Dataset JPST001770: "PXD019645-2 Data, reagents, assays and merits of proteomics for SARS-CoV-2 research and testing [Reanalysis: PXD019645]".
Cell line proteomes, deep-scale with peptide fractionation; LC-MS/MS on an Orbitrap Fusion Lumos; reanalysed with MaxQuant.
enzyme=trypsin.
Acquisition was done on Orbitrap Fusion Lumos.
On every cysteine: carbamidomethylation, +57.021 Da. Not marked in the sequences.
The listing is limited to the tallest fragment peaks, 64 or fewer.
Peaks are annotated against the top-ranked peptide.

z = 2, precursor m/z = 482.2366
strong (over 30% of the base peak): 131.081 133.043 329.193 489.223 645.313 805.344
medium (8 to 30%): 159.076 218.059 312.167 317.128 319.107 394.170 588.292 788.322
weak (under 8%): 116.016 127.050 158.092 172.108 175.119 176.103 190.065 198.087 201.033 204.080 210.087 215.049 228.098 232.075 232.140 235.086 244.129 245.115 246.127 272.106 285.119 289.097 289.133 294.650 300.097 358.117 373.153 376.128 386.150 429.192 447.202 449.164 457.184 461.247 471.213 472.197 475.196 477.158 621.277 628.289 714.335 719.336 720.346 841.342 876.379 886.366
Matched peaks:
mz,ion
175.119,y1 +R
232.140,y2 +G
461.247,y4 +QT
621.277,y5 +C
720.346,y6 +V
244.129,b3 +SGV
158.092,y1-NH3
127.050,b2-H2O
133.043,Imm-C(cam)
Proposed peptides:
* SGVVCQTGR (prob. 90%)
Modifications: only the fixed ones | Chemical formula: C37H66N14O14S | Calculated mass: 962.4604 Da | Bond coverage: 5 of 8 | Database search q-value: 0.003